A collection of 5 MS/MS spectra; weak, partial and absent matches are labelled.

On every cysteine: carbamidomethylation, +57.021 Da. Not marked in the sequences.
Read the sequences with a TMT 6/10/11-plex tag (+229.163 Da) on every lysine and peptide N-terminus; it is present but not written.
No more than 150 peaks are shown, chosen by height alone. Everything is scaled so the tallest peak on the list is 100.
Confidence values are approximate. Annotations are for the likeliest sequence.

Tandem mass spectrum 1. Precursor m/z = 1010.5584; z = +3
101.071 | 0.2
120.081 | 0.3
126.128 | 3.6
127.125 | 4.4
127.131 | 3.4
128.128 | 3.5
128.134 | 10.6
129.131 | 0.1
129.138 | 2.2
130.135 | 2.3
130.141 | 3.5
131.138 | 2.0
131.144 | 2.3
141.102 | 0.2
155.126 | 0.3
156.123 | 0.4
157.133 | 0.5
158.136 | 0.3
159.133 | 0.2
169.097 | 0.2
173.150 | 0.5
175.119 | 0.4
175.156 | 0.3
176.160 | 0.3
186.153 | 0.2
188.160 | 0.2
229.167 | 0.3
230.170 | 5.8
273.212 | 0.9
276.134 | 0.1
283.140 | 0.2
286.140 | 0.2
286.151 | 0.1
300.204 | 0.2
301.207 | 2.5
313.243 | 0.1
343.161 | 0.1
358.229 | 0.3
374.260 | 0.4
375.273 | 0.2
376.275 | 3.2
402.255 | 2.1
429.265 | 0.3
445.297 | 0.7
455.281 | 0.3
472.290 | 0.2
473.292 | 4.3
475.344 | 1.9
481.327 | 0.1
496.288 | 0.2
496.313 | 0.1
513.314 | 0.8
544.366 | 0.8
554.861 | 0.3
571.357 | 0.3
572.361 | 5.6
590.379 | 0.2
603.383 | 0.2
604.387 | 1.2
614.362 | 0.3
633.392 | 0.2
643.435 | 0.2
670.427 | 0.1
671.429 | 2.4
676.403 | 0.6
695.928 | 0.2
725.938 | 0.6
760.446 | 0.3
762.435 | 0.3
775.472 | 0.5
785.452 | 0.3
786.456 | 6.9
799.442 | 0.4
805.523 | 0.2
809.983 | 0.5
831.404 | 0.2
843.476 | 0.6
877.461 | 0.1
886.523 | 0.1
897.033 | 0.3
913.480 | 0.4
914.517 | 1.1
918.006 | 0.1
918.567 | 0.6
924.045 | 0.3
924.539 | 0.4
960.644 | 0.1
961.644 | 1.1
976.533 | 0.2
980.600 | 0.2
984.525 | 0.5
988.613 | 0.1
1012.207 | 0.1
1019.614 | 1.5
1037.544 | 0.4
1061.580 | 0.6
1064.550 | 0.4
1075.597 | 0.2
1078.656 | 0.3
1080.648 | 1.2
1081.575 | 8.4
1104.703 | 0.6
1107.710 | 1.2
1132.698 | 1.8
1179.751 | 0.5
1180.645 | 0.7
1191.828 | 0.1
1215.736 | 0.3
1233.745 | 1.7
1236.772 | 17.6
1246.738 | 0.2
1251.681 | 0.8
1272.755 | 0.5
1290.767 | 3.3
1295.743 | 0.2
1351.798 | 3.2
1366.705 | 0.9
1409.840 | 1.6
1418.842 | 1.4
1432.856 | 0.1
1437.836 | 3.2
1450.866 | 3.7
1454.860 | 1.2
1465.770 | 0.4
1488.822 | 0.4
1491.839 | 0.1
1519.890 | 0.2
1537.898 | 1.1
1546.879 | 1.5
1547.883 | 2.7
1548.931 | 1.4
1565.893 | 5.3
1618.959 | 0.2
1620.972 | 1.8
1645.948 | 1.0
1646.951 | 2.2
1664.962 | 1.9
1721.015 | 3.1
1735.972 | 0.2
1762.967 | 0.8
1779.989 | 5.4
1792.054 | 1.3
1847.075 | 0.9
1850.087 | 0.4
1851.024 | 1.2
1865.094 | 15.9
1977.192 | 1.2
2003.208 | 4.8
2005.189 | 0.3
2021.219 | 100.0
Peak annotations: none
Best candidate: unknown

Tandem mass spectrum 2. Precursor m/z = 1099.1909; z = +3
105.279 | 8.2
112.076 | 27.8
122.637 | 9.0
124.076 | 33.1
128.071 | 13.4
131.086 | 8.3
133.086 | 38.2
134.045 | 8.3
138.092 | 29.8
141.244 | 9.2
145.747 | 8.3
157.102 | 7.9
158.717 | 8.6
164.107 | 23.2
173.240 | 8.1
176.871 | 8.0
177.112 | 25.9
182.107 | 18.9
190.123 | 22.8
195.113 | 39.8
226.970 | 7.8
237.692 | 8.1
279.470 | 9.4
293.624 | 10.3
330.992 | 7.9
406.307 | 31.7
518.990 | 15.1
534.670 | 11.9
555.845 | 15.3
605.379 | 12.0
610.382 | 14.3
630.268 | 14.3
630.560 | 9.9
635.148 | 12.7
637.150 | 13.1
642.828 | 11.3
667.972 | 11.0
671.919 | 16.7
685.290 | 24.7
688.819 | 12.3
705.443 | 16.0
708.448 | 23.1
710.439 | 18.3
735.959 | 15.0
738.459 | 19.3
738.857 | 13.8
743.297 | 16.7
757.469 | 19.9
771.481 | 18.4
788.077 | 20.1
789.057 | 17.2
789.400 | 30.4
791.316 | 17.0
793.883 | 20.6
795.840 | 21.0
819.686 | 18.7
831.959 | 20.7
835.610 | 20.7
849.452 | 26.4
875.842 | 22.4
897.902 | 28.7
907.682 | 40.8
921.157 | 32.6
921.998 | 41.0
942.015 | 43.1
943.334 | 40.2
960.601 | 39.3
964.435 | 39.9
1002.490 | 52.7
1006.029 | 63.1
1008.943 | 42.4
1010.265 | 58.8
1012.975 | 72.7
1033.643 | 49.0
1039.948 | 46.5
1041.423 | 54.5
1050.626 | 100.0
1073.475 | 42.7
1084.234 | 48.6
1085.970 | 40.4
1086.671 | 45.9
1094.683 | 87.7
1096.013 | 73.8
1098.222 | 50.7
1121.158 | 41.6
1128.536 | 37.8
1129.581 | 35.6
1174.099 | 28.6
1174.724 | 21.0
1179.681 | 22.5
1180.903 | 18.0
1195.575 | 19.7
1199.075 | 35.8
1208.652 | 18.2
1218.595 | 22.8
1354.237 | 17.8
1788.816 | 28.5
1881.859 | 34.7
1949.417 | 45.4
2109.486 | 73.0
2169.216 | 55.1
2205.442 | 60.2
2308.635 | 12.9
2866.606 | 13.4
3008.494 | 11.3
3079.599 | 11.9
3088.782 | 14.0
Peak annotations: none
Best candidate: none found

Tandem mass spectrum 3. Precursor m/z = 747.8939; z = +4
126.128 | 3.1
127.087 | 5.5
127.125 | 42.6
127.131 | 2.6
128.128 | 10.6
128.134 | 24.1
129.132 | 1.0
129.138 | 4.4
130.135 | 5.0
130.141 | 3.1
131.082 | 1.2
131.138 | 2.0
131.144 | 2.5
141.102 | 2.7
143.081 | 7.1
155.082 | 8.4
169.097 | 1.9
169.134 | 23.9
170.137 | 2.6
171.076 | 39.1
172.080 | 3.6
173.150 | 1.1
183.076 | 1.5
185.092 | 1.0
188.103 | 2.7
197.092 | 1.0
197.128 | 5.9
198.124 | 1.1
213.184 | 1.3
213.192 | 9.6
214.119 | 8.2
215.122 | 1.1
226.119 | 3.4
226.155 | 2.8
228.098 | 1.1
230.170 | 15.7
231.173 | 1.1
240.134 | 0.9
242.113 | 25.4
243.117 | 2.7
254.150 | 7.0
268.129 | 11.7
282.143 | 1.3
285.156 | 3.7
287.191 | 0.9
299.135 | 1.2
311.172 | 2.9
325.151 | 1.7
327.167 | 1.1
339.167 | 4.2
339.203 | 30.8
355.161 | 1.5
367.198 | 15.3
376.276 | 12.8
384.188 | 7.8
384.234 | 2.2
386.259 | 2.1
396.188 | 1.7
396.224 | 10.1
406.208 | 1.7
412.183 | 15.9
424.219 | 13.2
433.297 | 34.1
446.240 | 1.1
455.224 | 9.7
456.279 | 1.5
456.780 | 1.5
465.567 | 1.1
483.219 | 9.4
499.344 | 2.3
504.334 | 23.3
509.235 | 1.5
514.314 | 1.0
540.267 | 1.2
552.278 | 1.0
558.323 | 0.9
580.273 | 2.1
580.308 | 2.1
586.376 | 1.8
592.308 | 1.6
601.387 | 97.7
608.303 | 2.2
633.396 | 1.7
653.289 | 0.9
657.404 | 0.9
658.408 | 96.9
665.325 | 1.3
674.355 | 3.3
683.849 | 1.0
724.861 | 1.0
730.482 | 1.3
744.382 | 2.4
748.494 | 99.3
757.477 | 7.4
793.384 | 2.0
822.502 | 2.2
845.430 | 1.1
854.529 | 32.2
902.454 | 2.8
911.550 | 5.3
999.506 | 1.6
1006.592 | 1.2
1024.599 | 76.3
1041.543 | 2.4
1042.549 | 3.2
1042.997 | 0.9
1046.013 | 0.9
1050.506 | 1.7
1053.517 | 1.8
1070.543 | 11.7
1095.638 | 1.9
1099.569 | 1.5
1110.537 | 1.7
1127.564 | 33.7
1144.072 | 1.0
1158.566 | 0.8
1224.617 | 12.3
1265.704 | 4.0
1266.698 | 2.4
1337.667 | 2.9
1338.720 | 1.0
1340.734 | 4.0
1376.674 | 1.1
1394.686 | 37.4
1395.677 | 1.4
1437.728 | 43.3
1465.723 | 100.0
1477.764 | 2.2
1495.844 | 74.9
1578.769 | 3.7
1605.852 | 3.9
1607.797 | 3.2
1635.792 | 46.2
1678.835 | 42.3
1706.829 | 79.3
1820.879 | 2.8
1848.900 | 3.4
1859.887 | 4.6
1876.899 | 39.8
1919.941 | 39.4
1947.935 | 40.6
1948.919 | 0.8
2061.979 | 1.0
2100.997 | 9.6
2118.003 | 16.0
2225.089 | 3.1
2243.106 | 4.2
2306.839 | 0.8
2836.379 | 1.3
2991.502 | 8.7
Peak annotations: none
Best candidate: unidentified

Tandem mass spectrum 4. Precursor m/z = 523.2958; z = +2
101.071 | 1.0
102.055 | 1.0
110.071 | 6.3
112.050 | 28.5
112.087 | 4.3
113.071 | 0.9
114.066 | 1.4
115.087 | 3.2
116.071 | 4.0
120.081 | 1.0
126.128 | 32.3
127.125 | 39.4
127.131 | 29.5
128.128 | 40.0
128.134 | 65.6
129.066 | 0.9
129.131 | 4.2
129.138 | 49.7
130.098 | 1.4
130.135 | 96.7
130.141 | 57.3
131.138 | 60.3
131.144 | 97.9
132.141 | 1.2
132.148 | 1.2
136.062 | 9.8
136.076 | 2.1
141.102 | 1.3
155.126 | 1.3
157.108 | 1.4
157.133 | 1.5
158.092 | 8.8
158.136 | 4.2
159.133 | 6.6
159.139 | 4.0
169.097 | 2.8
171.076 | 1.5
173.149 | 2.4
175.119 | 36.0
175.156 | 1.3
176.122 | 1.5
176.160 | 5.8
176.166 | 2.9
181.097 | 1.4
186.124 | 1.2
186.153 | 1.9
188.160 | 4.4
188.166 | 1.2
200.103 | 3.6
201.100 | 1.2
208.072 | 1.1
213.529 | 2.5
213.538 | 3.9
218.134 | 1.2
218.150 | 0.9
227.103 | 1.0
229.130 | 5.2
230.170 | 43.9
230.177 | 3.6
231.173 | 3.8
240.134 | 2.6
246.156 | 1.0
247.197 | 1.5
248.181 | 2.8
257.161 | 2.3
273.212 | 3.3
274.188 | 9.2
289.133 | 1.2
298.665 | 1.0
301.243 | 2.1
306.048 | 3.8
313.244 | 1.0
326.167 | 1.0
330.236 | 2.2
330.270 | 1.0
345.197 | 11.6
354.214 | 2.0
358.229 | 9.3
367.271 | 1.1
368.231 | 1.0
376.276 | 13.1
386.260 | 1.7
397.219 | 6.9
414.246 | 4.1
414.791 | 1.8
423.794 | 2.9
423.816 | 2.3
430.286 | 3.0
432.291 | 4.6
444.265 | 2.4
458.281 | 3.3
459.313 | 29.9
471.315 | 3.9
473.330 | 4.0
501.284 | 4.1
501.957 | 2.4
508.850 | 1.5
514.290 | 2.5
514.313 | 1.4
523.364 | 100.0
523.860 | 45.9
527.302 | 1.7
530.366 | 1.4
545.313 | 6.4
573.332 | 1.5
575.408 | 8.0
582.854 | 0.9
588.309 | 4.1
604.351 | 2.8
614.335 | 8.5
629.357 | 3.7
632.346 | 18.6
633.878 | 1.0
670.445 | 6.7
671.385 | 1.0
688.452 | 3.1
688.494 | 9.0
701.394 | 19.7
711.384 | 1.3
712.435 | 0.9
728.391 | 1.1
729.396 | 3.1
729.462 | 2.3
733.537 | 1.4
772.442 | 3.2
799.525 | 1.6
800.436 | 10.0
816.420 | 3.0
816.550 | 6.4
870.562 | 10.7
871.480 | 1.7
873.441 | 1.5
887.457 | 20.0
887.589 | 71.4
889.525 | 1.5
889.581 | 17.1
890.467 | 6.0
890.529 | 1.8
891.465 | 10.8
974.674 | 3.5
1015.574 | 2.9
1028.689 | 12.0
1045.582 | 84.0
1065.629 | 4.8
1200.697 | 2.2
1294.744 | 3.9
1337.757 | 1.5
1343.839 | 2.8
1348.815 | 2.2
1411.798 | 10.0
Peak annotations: 131.144 reporter, 130.135 reporter, 1045.582 p, 128.134 reporter, 131.138 reporter, 130.141 reporter, 129.138 reporter, 230.170 whole tag, 128.128 reporter, 127.125 reporter, 175.119 y1, 126.128 reporter, 127.131 reporter, 701.394 y7, 632.346 b4, 345.197 b1, 800.436 b6, 158.092 y1-NH3, 614.335 b4-H2O, 397.219 y4-NH3, 545.313 b3, 229.130 y2-NH3, 112.087 Imm-R-NH3, 129.131 reporter, 414.246 y4, 588.309 y6, 231.173 whole tag 13C, 458.281 b2, 772.442 a6, 729.396 b5, 430.286 a2, 604.351 a4, 240.134 internal-PAA, 514.290 p-H2O^2, 527.302 b3-H2O, 871.480 b7, 176.122 y1 13C, 157.108 y1-H2O, 711.384 b5-H2O, 132.141 reporter 13C, 132.148 reporter 13C, 246.156 y2
Best candidate: DLSSPAAR
Match confidence: 95%
Lower-ranked matches: none
Mods: only the fixed ones
Precursor error: +0.4 ppm
Share of listed intensity explained: 58%
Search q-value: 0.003

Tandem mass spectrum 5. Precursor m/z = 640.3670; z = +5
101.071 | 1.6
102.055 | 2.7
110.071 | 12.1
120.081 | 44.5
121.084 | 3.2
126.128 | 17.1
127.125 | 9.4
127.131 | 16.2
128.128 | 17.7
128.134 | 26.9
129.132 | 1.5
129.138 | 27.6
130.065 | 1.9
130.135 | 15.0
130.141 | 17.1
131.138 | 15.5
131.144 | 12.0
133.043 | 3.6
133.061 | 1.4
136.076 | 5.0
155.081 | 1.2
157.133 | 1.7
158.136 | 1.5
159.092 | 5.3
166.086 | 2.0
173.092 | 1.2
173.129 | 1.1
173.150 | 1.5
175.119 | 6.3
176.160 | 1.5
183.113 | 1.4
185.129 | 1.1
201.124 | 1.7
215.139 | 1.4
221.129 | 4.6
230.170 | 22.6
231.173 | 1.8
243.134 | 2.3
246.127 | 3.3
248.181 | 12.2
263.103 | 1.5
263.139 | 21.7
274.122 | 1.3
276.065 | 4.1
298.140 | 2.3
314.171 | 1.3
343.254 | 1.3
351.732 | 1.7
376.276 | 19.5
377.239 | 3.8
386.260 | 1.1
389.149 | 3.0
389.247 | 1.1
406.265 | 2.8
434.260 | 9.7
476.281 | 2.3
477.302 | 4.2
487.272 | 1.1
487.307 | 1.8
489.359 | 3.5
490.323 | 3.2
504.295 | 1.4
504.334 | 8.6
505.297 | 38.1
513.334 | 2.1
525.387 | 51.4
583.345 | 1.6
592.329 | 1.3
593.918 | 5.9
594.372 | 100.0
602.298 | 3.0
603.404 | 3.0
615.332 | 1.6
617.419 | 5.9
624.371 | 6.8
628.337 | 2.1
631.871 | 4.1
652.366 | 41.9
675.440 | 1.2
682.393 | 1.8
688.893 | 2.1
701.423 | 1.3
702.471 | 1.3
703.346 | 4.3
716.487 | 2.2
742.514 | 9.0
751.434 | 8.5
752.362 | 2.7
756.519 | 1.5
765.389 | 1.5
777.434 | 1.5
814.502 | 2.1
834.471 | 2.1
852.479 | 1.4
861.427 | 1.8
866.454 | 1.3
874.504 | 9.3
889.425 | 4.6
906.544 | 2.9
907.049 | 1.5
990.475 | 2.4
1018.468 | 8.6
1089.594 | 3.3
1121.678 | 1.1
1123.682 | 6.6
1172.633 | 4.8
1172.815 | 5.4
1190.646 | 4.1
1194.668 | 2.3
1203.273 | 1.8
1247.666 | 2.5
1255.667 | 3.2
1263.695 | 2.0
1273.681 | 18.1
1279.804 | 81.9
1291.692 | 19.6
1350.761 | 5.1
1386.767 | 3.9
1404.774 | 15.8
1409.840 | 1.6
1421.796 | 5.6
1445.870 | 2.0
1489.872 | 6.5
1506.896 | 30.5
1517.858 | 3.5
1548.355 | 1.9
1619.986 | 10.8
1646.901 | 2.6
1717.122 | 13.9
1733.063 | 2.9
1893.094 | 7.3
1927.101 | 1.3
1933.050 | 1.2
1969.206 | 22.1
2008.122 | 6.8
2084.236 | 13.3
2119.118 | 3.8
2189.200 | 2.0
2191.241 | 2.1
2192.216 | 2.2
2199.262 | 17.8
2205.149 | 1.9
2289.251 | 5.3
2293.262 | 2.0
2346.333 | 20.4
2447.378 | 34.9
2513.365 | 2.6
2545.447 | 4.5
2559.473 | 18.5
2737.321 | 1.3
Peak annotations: none
Best candidate: no peptide assigned

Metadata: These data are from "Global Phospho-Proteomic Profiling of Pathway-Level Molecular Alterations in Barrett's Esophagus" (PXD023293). The sample was sourced from Homo sapiens. Biopsies lysed in 8 M urea, homogenized, reduced/alkylated, trypsin digested, TMT-11plex labelled and pooled; offline reverse-phase fractionation (discovery cohort); TiO2 phosphopeptide enrichment; Easy nLC 1200 nanoflow LC on Q Exactive HF-X, HCD; MaxQuant search. Cleaved with trypsin. Source instrument: Q Exactive HF-X. Fragments with a clear isotope pattern were recalculated as singly charged ions.